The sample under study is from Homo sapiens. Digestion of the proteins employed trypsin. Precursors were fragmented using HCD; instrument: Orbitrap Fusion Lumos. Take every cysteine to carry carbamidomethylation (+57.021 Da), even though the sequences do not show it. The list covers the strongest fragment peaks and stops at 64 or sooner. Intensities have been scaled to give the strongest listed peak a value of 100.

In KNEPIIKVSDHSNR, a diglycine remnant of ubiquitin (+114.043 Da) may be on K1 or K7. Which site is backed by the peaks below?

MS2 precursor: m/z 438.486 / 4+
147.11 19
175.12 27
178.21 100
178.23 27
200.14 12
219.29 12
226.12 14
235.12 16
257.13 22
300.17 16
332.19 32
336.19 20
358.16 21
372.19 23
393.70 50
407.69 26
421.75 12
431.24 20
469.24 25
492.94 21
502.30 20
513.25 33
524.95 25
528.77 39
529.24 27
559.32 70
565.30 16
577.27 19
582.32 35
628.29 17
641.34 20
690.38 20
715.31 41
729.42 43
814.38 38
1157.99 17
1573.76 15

b4 at 469.24, y8++ at 528.77 and b5 at 582.32 can be matched with the modification on K7, but not with it on K1. Site assignment: K7 (KNEPIIK[GG]VSDHSNR).

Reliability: 99%
Labelled peaks:
mz,ion
715.31,y6
528.77,y8++
814.38,y7
582.32,b5
513.25,y4
175.12,y1
407.69,y7++
469.24,b4
372.19,b3
257.13,y4++
358.16,y6++
690.38,y11++
565.30,b5-NH3
226.12,b2-NH3